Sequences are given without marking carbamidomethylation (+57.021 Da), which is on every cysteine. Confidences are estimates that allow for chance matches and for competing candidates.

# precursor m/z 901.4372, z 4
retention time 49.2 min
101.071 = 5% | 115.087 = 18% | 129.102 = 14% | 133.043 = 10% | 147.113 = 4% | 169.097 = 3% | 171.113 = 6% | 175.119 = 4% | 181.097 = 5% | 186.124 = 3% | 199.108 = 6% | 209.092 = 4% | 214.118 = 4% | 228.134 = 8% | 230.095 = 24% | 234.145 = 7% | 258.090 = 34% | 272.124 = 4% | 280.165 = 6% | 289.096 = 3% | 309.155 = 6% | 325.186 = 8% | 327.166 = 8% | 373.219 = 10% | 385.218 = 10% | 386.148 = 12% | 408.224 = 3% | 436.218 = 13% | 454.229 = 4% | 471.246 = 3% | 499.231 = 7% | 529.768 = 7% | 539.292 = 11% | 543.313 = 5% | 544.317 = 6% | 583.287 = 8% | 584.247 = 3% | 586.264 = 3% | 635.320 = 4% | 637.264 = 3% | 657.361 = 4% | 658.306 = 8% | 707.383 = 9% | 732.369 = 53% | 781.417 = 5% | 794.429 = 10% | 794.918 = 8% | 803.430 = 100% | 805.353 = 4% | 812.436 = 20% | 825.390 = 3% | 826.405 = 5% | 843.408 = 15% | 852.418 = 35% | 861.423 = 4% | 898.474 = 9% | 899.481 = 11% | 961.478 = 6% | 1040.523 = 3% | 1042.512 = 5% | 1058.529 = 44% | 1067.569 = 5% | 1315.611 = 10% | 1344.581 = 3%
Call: EPVQFKDCGSVDGVIKEVNVSPCPTQPCQLSK
Confidence: 90%
Mods: only the fixed ones
Molecular formula: C153H248N42O52S3
Precursor error: -0.5 ppm
Cleavages seen: 8 of 31
Species: Homo sapiens
Residues the ladder does not order: E1-Q4, F5-S21, P22-C23, T25-Q26, C28-L30
Ion assignments: {"y1": 147.113, "y2": 234.145, "y5": 635.320, "y6": 732.369, "y8": 961.478, "y9": 1058.529, "y9++": 529.768, "y11": 1315.611, "y11++": 658.306, "b4": 454.229, "y1-H2O": 129.102, "y5-H2O++": 309.155, "y7-NH3": 843.408, "y9-H2O": 1040.523, "b2-H2O": 209.092, "b4-H2O": 436.218, "b5-H2O": 583.287, "b7-H2O": 826.405, "b12-H2O": 1344.581, "b19-H2O++": 1042.512, "a2": 199.108, "internal VDG": 272.124, "internal PVQ": 325.186, "internal PTQ": 327.166, "internal QPC": 386.148, "internal PCQL": 499.231, "internal PCPTQ": 584.247, "internal PCQLS": 586.264, "imm Q": 101.071, "imm C(cam)": 133.043}

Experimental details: The sample is from Homo sapiens. Sample details: strain: SW480; material: cells; extract: cytoplasmic fraction; treatment: KP772; method: shotgun LC-MS/MS, Q Exactive. Dissociation method: HCD.